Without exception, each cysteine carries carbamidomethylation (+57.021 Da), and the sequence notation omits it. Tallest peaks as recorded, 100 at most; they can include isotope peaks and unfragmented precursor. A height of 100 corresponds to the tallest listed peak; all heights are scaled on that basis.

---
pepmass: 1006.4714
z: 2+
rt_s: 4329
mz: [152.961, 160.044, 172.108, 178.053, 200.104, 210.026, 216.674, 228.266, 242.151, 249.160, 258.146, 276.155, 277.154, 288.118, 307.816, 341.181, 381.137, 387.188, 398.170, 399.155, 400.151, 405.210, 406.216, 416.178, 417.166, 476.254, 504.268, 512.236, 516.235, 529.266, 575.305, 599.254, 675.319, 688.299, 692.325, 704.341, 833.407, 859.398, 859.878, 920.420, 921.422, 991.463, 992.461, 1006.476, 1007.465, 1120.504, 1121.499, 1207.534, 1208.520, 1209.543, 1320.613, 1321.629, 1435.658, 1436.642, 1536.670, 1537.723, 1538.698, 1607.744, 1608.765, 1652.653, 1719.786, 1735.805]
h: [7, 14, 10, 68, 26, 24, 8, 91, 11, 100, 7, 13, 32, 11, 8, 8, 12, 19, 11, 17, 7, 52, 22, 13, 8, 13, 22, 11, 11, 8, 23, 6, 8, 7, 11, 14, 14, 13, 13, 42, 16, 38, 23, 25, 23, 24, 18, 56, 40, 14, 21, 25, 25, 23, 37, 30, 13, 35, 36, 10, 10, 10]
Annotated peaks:
  172.108 int(QA-CO)
  200.104 int(QA)
  242.151 int(IQ)
  249.160 a2+
  258.146 y2-H2O+
  276.155 y2+
  277.154 b2+
  288.118 int(ATD)
  387.188 y3-H2O+
  405.210 b3+
  406.216 b3+ isotope
  416.178 int(QATD)
  476.254 b4+
  504.268 y4+
  575.305 y5+
  692.325 b6+
  704.341 y6+
  859.398 y16-H2O++
  859.878 y16-NH3++
  920.420 y8+
  921.422 y8+ isotope
  991.463 y9+
  992.461 y9+ isotope
  1006.476 p++
  1120.504 y10+
  1121.499 y10+ isotope
  1207.534 y11+
  1320.613 y12+
  1435.658 y13+
  1536.670 y14+
  1607.744 b15+
  1719.786 b16-NH3+
  1735.805 y16+
Candidate peptides:
1. YIQATDLSEASEEAVEEK [confident]
PTMs: none | Chemical formula: C85H134N20O36 | Calculated monoisotopic mass: 2010.9270 Da | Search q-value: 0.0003 | Precursor neutral mass: 2010.928 Da | Residues the ladder does not order: Y1-I2, S11-E12, E17-K18

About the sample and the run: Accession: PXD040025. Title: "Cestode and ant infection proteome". The biological material was derived from Temnothorax nylanderi. The study asks how the cestode Anomotaenia brevis changes its ant intermediate host Temnothorax nylanderi, which lives longer and changes behaviour and colour when infected. Haemolymph proteomes of infected ants and uninfected ants were compared to find parasite-secreted proteins and shifts in host proteins. Digested with trypsin. The instrument was Q Exactive HF, and the fragmentation method was HCD.